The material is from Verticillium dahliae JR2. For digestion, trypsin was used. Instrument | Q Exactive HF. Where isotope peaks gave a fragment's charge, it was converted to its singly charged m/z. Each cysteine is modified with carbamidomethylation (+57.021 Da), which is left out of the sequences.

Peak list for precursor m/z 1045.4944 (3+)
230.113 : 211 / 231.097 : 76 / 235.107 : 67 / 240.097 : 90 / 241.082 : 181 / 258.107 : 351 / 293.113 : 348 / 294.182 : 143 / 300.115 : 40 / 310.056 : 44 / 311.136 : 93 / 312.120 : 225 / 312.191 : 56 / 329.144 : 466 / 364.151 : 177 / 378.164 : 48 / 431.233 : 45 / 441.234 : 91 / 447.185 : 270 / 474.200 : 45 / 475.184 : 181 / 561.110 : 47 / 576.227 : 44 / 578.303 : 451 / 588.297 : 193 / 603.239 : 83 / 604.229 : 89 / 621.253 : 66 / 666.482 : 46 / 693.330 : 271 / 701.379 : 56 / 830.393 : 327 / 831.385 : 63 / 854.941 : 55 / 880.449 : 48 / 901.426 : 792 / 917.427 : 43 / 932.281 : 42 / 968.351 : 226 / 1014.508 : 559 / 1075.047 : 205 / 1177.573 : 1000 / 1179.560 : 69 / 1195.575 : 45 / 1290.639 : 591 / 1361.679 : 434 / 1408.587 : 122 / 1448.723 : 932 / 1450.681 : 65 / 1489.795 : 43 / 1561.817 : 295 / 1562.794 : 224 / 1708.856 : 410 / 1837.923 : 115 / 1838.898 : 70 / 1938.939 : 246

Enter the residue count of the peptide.
Length: 27 residues.

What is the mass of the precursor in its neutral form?
3133.461 Da, i.e. (m/z − 1.00728) × 3.

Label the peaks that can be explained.
431.233 -> y4, 578.303 -> y5 +F, 693.330 -> y6 +D, 830.393 -> y7 +H, 901.426 -> y8 +A, 1014.508 -> y9 +I, 1177.573 -> y10 +Y, 1290.639 -> y11 +L, 1361.679 -> y12 +A, 1448.723 -> y13 +S, 1561.817 -> y14 +I, 1708.856 -> y15 +F, 854.941 -> y15(2+), 1837.923 -> y16 +E, 1938.939 -> y17 +T, 1075.047 -> y19(2+) +PI, 258.107 -> b2 +QE, 329.144 -> b3 +A, 621.253 -> b5 +YE, 240.097 -> b2-18, 241.082 -> b2-17, 311.136 -> b3-18, 312.120 -> b3-17, 474.200 -> b4-18, 475.184 -> b4-17, 603.239 -> b5-18, 604.229 -> b5-17, 968.351 -> b8-18, 1408.587 -> b12-18, 230.113 -> a2, 231.097 -> internal TE, 235.107 -> internal AY, 293.113 -> internal YE, 294.182 -> internal PIT-18, 312.191 -> internal PIT, 364.151 -> internal EAY, 378.164 -> internal TEF, 441.234 -> internal PITE, 588.297 -> internal PITEF

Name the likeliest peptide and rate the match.
* QEAYEYSDPITEFISALYIAHDFNAAR (confidence 99%)

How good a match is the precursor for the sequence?
-1.8 ppm, based on a calculated m/z of 1045.4962.

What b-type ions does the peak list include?
b2, b3 and b5.

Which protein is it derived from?
Eukaryotic translation initiation factor 3 subunit E (INT6, A0A2J8ET61), residues 296 to 322.